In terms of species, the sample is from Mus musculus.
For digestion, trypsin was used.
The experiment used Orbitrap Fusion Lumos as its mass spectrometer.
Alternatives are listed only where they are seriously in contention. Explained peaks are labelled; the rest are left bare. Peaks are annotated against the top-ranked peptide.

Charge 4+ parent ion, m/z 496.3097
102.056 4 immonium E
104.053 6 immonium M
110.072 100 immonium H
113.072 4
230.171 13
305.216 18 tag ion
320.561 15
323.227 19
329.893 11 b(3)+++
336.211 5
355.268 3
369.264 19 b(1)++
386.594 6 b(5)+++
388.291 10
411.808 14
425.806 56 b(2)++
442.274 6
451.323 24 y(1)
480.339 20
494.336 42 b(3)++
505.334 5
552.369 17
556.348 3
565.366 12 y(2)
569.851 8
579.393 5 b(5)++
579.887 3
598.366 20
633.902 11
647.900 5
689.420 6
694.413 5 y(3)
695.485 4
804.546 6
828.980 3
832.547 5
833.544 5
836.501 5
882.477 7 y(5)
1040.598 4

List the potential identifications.
1. [TMTpro]-K[TMTpro]LHIGMENK[TMTpro], confident

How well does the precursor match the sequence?
The theoretical m/z is 496.3064, which gives an error of +6.7 ppm.

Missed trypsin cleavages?
1: after K1.